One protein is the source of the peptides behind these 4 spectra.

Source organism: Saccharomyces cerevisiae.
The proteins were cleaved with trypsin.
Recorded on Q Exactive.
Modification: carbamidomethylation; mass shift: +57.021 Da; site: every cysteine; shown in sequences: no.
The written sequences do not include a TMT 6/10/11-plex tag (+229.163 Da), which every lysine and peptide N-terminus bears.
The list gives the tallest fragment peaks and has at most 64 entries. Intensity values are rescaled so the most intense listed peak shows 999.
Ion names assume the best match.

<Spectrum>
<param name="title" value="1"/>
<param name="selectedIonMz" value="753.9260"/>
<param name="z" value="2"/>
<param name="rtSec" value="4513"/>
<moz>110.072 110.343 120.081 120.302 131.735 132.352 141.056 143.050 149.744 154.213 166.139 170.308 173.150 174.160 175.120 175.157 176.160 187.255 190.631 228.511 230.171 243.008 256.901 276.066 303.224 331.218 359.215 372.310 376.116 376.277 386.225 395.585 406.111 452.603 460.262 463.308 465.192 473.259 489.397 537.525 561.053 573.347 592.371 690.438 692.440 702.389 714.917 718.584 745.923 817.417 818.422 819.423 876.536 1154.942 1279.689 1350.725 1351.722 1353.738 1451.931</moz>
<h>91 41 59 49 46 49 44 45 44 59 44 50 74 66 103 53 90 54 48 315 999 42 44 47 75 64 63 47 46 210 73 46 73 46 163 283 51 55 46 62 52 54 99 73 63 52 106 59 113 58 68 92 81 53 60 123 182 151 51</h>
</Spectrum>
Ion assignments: cleaved tag (230.171); a1 (303.224); b1 (331.218); y1 (376.277); b2 (460.262); y2 (463.308); b3 (573.347); y4 (690.438); b4 (702.389); b5 (817.417)
Putative peptide: TELEDNLSK
Est. probability: 99%

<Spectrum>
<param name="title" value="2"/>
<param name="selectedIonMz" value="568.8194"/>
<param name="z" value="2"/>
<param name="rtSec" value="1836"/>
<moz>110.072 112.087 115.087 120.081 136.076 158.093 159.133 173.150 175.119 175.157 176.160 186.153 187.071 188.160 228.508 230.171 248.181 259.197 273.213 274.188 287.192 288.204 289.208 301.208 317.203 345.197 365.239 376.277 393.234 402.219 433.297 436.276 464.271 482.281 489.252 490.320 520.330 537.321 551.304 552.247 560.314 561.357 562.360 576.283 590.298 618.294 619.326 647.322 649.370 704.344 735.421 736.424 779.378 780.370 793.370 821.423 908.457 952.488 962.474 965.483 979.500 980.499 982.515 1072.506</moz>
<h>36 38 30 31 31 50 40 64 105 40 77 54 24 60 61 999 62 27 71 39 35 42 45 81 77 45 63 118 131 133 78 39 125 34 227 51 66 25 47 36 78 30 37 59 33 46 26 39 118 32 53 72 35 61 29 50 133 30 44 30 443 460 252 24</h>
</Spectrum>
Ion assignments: cleaved tag (230.171); a1 (259.197); b1 (287.192); y1 (376.277); b2 (402.219); y2 (433.297); b3 (489.252); y3 (490.320); y4 (561.357); b4 (576.283); a5 (619.326); b5 (647.322); b6 (704.344); y6 (735.421)
Putative peptide: GDSSAGGK
Est. probability: 99%

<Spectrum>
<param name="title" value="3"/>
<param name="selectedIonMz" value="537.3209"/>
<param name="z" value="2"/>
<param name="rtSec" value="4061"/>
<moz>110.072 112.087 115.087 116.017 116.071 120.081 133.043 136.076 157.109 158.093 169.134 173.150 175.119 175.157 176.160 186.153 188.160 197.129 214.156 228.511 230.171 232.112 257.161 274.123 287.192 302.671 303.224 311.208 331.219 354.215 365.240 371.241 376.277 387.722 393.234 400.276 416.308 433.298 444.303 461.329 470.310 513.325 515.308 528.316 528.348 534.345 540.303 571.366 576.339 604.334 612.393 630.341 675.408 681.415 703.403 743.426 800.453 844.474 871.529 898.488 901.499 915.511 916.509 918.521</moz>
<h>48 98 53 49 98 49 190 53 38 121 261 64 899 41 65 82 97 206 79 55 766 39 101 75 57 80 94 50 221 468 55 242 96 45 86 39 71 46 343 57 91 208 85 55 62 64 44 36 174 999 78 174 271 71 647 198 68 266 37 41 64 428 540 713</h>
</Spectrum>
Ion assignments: immonium R-NH3 (112.087); immonium C(cam) (133.043); y1-H2O (157.109); y1-NH3 (158.093); int VP-CO (169.134); y1 (175.119); int VP (197.129); cleaved tag (230.171); y2-NH3 (257.161); int IC (274.123); a1 (303.224); b1 (331.219); y3-NH3 (354.215); y3 (371.241); a2 (416.308); b2 (444.303); y4 (470.310); precursor-H2O^2 (528.316); a3 (576.339); b3 (604.334); y5 (630.341); a4 (675.408); b4 (703.403); y6 (743.426); b5 (800.453)
Putative peptide: TICVPVR
Est. probability: 99%

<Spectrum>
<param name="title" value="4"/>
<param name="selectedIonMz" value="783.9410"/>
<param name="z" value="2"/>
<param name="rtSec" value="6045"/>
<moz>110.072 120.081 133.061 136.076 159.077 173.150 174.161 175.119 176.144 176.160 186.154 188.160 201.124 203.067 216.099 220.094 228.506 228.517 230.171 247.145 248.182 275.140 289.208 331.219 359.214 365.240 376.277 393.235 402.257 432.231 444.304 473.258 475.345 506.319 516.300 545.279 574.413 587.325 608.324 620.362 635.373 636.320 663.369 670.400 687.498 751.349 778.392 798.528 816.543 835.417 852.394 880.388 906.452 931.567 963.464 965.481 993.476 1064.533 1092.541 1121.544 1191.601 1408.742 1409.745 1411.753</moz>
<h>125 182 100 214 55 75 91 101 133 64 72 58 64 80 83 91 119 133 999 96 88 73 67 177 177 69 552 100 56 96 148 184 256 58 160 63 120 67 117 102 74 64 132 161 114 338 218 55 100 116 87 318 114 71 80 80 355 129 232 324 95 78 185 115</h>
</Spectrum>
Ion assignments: immonium Y (136.076); cleaved tag (230.171); a1 (331.219); b1 (359.214); y1 (376.277); b2 (473.258); y2 (475.345); y3 (574.413); a3 (608.324); b3 (636.320); y4 (687.498); b4 (751.349); y5-H2O (798.528); y5 (816.543); a5 (852.394); b5 (880.388); y6 (931.567); a6 (965.481); b6 (993.476); b7 (1092.541); b8 (1191.601)
Putative peptide: ENYDELVVK
Est. probability: 99%

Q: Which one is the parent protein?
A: Vacuolar transporter chaperone complex subunit 4 (VTC4, P47075).

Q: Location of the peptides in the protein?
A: TELEDNLSK (27-35), ENYDELVVK (158-166), GDSSAGGK (183-190), TICVPVR (612-618).

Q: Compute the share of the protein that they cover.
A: 33 of 721 residues; coverage 5%.